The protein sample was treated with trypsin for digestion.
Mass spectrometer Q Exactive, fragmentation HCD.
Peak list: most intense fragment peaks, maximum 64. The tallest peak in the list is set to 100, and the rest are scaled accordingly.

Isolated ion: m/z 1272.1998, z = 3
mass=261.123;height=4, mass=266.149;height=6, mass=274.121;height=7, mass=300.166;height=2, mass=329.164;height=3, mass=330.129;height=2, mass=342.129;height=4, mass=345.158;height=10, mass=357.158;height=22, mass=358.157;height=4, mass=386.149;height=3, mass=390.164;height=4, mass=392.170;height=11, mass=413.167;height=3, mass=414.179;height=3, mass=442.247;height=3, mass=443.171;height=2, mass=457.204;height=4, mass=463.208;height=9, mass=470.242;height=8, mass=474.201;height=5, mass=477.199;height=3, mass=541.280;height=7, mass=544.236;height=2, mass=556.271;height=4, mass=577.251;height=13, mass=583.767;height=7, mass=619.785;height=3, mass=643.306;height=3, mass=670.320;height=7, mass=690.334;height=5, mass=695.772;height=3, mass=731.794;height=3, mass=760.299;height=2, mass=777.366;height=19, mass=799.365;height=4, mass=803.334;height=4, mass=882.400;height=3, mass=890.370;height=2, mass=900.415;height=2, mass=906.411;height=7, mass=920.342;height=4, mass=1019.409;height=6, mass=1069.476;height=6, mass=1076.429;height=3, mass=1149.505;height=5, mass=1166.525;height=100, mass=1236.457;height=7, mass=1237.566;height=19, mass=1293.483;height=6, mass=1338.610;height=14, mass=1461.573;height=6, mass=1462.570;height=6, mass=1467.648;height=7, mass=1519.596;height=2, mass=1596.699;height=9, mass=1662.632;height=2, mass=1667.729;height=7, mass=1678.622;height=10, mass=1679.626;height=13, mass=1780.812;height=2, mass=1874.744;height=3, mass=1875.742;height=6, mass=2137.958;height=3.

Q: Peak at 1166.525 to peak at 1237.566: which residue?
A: That is a gap of 71.041, so it matches alanine (A) (residue mass 71.037).

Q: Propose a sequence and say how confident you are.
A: VPGSSQSC[Carbamidomethyl]SEGC[Carbamidomethyl]GPAGC[Carbamidomethyl]PVC[Carbamidomethyl]LAEETAPYESLNAC[Carbamidomethyl]GR
Probability: 99%
Competing matches: none found

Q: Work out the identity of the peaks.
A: y3 at 392.170, y4 at 463.208, y5 at 577.251, y6 at 690.334, y7 at 777.366, y8 at 906.411, y9 at 1069.476, y10 at 1166.525, y10++ at 583.767, y11 at 1237.566, y12 at 1338.610, y13 at 1467.648, y14 at 1596.699, y15 at 1667.729, y16 at 1780.812, b6 at 556.271, b7 at 643.306, b8 at 803.334, b9 at 890.370, b10 at 1019.409, b11 at 1076.429, b12 at 1236.457, b13 at 1293.483, b15 at 1461.573, b17 at 1678.622, b19 at 1874.744, y10-NH3 at 1149.505, y16-NH3++ at 882.400, int PY at 261.123, int C[Carbamidomethyl]L at 274.121, int AEE at 330.129, int C[Carbamidomethyl]LA at 345.158, int C[Carbamidomethyl]PV at 357.158, int C[Carbamidomethyl]GPA at 386.149, int PYE at 390.164, int GC[Carbamidomethyl]PV at 414.179, int PGSSQ at 457.204, int PVC[Carbamidomethyl]L at 470.242, int C[Carbamidomethyl]LAE at 474.201, int PYES at 477.199, int PVC[Carbamidomethyl]LA at 541.280, int PGSSQS at 544.236, int PVC[Carbamidomethyl]LAE at 670.320, b15 iso1 at 1462.570, b17 iso1 at 1679.626, b19 iso1 at 1875.742

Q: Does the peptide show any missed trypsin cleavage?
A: Zero.